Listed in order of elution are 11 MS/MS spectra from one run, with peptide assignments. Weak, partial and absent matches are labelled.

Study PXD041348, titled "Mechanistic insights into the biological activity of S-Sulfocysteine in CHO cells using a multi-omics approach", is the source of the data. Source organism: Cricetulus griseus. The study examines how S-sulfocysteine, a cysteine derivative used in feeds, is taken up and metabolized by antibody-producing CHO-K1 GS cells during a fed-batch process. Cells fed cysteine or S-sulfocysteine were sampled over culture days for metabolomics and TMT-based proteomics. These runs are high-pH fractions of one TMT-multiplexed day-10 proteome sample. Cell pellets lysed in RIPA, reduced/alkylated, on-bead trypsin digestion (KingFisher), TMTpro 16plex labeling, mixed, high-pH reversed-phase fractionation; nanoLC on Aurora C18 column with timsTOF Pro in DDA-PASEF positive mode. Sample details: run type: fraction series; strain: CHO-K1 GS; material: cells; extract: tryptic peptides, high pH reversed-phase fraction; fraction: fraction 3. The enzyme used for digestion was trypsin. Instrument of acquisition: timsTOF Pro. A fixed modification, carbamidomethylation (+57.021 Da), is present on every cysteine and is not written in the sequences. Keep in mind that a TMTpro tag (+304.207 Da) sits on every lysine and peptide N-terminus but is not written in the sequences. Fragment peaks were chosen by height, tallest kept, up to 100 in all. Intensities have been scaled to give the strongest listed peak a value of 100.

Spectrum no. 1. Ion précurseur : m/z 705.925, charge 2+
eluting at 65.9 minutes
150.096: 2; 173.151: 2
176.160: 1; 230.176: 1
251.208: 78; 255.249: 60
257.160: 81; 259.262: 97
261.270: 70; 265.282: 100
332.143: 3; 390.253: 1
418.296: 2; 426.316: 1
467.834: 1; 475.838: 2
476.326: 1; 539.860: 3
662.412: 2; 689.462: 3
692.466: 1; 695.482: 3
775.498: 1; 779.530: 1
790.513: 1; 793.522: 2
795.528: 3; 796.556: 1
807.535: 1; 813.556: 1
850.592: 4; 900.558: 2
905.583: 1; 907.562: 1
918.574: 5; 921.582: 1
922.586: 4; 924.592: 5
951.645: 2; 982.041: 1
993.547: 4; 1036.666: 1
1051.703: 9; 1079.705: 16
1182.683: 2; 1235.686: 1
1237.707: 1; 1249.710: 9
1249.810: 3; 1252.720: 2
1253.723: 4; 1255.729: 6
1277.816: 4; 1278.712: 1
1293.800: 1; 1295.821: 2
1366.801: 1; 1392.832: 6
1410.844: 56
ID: LKTQPTD
Confidence: very low
Precursor neutral mass: 1409.835 Da
Labelled peaks:
332.143,y3
418.296,b1
850.592,b2
951.645,b3
993.547,y6
1051.703,a4
1079.705,b4
1249.810,a6
1277.816,b6
1410.844,p

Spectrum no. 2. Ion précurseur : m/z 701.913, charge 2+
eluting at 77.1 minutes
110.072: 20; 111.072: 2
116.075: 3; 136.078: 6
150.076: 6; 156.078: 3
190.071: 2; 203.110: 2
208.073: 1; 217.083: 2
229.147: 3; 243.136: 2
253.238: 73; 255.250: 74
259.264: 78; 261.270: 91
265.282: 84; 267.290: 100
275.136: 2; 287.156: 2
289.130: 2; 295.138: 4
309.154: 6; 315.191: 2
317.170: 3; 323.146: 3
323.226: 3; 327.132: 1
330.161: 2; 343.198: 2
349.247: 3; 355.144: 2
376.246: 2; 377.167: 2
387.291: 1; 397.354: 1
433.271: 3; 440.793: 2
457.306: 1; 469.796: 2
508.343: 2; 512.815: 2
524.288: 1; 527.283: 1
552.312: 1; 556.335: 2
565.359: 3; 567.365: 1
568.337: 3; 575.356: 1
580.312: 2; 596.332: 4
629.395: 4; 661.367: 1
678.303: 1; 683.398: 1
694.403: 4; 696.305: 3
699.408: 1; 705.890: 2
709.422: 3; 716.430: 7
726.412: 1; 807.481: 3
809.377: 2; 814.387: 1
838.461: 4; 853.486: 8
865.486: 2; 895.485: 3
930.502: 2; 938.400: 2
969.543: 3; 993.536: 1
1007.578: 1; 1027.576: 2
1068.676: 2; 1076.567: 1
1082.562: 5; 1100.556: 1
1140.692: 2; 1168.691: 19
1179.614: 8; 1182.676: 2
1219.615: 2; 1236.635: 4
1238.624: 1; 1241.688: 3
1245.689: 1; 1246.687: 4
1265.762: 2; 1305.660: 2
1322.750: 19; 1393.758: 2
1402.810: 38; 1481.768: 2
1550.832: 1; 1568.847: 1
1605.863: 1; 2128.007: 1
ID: AGYLEGGK
Confidence: medium
Precursor neutral mass: 1401.811 Da
Labelled peaks:
136.078,Y immonium
376.246,b1
433.271,b2
508.343,y2
565.359,y3
568.337,a3
596.332,b3
694.403,y4
709.422,b4
807.481,y5
838.461,b5
895.485,b6
1027.576,y7
1402.810,p

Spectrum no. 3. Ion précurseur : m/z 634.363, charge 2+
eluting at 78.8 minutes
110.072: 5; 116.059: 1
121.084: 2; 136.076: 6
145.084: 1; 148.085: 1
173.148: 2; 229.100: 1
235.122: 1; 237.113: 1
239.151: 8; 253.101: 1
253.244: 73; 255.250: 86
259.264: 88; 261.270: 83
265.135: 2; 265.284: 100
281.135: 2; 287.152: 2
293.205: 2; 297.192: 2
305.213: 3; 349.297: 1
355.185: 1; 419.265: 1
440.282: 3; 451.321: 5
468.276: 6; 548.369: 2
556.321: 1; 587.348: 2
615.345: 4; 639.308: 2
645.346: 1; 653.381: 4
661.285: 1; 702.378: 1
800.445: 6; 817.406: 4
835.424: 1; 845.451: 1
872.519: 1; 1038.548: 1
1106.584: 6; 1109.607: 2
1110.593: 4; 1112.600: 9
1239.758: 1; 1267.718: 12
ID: unidentified
Precursor neutral mass: 1266.711 Da

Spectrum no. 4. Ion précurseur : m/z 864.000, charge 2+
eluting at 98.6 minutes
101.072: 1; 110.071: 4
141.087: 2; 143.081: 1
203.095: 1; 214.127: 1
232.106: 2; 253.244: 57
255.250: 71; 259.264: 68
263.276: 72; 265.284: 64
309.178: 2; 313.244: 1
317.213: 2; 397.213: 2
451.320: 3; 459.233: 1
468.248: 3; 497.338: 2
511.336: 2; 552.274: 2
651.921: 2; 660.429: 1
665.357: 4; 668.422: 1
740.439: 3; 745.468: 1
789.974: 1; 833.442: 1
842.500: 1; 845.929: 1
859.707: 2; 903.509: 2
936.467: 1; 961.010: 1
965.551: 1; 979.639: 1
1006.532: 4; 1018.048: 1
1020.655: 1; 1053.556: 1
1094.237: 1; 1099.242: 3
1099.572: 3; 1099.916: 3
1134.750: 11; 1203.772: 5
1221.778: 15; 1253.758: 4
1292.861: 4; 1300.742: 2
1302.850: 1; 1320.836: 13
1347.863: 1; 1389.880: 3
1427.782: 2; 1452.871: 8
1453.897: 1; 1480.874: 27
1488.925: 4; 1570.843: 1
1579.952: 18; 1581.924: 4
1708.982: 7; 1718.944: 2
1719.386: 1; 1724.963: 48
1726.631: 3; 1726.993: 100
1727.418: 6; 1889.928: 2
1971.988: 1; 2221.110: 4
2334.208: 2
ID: KGQVLSVCVE
Confidence: medium
Precursor neutral mass: 1725.985 Da
Labelled peaks:
101.072,Q immonium
651.921,b7-18^2
1134.750,b5
1203.772,b6-18
1221.778,b6
1302.850,b7-18
1320.836,b7
1480.874,b8
1579.952,b9
1726.993,p

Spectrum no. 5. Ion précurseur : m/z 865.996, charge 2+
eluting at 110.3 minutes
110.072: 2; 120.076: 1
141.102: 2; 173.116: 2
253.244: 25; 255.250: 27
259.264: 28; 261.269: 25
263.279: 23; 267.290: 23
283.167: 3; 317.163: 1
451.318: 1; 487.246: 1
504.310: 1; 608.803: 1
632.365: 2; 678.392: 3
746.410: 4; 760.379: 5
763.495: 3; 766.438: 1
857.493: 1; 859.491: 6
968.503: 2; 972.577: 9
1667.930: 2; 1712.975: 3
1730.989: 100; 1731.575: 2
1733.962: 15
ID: NLFSSN(deam)GGVVK
Confidence: low
Precursor neutral mass: 1729.977 Da
Labelled peaks:
451.318,y1
763.495,y5
766.438,b4
857.493,p-17^2
968.503,b6
1730.989,p

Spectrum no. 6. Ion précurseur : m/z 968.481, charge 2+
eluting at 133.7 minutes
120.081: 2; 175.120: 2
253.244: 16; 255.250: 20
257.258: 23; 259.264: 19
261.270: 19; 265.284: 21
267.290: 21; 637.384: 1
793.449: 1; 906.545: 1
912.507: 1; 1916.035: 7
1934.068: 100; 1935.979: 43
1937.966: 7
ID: SIMNPDYNVEFFR
Confidence: low
Precursor neutral mass: 1934.947 Da
Labelled peaks:
120.081,F immonium
175.120,y1

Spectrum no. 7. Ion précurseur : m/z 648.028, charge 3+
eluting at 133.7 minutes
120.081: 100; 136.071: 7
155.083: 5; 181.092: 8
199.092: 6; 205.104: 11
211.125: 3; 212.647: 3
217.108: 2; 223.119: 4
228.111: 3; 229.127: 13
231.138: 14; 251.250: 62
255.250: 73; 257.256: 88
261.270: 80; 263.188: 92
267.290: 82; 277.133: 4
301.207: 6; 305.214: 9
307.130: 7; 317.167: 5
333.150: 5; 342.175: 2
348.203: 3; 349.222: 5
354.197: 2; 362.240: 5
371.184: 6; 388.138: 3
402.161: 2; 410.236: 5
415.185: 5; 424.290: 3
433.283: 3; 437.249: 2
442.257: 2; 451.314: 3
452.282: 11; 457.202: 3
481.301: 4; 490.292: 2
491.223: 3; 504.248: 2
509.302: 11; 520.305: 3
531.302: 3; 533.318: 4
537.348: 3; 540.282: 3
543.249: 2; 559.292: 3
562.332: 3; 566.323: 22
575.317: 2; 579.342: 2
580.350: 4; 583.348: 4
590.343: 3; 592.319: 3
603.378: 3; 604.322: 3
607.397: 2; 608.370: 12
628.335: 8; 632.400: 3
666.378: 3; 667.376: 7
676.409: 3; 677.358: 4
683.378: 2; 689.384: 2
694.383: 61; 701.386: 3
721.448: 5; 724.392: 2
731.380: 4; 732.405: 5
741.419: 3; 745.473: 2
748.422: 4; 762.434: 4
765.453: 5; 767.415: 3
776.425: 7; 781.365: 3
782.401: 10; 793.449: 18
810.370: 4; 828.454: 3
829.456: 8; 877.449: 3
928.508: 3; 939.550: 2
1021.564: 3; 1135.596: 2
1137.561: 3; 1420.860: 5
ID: unassigned
Precursor neutral mass: 1941.062 Da

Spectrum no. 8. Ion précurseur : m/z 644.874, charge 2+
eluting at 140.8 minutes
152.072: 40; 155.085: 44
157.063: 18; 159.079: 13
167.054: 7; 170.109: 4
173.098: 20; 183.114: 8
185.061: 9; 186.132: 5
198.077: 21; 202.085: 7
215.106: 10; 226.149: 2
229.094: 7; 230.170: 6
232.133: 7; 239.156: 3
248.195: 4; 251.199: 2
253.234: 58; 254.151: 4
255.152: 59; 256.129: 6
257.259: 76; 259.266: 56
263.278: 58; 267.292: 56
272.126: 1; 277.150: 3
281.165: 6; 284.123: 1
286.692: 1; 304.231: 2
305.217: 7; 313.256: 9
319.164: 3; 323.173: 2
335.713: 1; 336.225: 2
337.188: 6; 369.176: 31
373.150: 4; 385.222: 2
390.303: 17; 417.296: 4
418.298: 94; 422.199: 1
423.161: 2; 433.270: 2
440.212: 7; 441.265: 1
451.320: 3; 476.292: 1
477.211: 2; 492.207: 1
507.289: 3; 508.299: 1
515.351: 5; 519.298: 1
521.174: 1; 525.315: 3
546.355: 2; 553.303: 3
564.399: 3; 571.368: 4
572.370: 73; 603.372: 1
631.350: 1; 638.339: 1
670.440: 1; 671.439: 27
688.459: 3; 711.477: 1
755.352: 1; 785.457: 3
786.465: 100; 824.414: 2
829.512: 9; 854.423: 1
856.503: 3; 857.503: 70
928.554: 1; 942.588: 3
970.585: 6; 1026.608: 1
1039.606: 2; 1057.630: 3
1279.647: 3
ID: LPGVDALSNV
Confidence: high
Theoretical neutral mass: 1287.7359 Da
Precursor neutral mass: 1287.733 Da
Labelled peaks:
215.106,y2-17
232.133,y2
254.151,int. PGV
272.126,int. GVD
319.164,y3
369.176,int. PGVD
390.303,a1
418.298,b1
440.212,int. PGVDA
515.351,b2
572.370,b3
671.439,b4
786.465,b5
829.512,a6
854.423,y9-17
857.503,b6
942.588,a7
970.585,b7
1039.606,b8-18
1057.630,b8

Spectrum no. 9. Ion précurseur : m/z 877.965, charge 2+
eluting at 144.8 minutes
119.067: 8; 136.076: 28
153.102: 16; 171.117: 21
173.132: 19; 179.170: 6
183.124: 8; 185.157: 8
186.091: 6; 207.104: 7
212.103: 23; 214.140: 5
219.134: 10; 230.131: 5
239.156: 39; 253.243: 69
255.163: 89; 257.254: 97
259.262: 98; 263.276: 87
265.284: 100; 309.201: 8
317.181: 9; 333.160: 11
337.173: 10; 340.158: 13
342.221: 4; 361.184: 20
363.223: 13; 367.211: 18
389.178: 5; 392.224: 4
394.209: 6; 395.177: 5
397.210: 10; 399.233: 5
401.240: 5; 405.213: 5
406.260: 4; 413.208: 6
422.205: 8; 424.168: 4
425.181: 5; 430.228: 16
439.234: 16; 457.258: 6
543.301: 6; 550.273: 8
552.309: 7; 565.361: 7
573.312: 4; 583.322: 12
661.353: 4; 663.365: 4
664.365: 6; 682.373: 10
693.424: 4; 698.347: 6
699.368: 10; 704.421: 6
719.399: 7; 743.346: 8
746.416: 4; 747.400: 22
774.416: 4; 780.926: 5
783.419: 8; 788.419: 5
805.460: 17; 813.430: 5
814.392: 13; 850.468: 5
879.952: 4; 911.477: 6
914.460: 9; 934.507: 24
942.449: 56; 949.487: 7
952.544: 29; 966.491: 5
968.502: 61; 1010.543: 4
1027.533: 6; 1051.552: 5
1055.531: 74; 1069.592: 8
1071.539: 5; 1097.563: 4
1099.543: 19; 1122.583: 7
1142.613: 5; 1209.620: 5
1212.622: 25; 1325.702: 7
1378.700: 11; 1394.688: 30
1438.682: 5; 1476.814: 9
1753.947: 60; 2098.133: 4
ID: TEFTQGMILPTVN
Confidence: medium
Precursor neutral mass: 1753.915 Da
Labelled peaks:
406.260,b1
413.208,y4-17
430.228,y4
664.365,b3-18
682.373,b3
783.419,b4
911.477,b5
968.502,b6
1071.539,a7
1099.543,b7
1212.622,b8
1325.702,b9

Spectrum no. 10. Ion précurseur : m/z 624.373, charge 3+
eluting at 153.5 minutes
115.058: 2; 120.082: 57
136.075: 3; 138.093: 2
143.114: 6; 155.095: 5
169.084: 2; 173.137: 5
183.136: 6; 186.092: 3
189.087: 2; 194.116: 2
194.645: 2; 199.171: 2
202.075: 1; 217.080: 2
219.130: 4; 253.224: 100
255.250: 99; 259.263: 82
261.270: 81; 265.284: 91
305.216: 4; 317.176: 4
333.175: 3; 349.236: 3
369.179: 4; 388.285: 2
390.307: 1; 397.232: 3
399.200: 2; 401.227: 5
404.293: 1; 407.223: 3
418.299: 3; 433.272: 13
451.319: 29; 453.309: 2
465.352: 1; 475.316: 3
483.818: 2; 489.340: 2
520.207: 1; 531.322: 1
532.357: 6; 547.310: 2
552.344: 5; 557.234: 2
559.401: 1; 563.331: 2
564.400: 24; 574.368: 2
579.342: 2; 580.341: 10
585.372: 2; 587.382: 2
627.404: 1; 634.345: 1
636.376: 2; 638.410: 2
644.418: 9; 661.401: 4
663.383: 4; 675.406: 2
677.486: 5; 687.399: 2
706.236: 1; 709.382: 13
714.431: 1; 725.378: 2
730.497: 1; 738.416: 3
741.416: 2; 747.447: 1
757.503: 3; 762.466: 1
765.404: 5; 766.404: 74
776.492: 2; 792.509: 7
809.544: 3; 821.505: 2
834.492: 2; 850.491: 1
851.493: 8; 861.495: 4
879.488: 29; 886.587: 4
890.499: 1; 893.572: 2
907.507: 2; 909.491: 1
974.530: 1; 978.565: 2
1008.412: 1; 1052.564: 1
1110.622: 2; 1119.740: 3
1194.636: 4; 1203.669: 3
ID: QFEGIVTDLIK
Confidence: high
Theoretical neutral mass: 1870.1061 Da
Precursor neutral mass: 1870.097 Da
Labelled peaks:
120.082,F immonium
305.216,intact tag
433.272,b1
451.319,y1
552.344,a2
564.400,y2
580.341,b2
677.486,y3
709.382,b3
766.404,b4
792.509,y4
851.493,a5
879.488,b5
978.565,b6
1194.636,b8

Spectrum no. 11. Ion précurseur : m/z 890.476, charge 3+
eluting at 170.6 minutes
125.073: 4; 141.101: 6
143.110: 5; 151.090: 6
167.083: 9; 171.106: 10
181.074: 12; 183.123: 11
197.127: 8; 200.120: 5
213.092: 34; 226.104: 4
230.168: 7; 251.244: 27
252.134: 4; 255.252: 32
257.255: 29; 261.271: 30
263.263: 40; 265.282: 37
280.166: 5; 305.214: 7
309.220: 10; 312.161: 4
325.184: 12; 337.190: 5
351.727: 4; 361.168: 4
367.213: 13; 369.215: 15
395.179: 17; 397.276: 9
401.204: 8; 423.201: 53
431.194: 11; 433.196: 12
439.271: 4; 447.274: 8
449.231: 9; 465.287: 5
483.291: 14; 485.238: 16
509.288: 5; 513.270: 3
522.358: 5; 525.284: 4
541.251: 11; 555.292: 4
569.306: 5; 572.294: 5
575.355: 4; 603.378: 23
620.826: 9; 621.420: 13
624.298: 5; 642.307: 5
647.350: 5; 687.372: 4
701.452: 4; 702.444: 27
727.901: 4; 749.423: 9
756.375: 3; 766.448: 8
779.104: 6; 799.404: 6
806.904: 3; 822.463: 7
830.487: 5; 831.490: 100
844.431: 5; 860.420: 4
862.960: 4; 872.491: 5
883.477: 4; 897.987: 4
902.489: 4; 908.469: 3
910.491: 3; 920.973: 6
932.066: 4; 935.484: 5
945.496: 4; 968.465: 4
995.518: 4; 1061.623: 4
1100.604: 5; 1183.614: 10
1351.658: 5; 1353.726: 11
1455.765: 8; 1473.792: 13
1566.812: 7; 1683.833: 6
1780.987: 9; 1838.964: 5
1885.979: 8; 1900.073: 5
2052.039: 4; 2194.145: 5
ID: ALNVEPDGT(-h2o)GLTCSLAPNIISQL
Confidence: very low
Precursor neutral mass: 2668.406 Da
Labelled peaks:
305.214,intact tag
603.378,b3
702.444,b4
766.448,y7-18
831.490,b5
1100.604,b8
1183.614,b9
1353.726,b11
1683.833,b14-18
1838.964,y18
1885.979,b16